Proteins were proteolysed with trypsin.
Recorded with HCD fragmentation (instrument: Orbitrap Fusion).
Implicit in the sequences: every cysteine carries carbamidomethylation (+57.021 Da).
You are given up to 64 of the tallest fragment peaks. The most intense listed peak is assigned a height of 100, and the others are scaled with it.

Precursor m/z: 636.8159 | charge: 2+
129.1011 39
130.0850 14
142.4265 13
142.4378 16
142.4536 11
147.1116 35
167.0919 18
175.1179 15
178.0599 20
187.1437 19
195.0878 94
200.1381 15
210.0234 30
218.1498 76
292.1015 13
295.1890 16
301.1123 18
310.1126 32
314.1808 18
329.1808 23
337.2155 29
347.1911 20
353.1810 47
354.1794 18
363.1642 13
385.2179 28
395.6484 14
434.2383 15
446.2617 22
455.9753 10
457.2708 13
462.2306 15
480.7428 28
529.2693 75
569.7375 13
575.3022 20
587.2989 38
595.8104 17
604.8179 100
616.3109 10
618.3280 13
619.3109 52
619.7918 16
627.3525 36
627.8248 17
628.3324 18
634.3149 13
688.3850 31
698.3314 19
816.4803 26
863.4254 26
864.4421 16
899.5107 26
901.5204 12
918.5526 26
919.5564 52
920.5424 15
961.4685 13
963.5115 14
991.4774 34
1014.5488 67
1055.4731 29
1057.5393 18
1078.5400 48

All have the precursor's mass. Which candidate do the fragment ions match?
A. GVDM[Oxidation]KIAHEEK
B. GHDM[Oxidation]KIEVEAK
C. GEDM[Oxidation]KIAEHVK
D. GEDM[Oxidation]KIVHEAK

The answer is B. Matched b and y ions by option: 1 for A, 13 for B, 1 for C and 4 for D.

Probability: 99%
Ion assignments:
604.82: prec-CH4SO^2
195.09: b2
218.15: y2
1014.55: y9-CH4SO
1078.54: y9
129.10: y1-H2O
147.11: y1
991.48: b9-CH4SO
310.11: b3
688.39: y6
1055.47: b9
816.48: y7
899.51: y8-CH4SO
329.18: y3-H2O
446.26: y4
347.19: y3
575.30: y5
698.33: b6
167.09: a2
200.14: y2-H2O
130.09: y1-NH3
963.51: y8
292.10: b3-H2O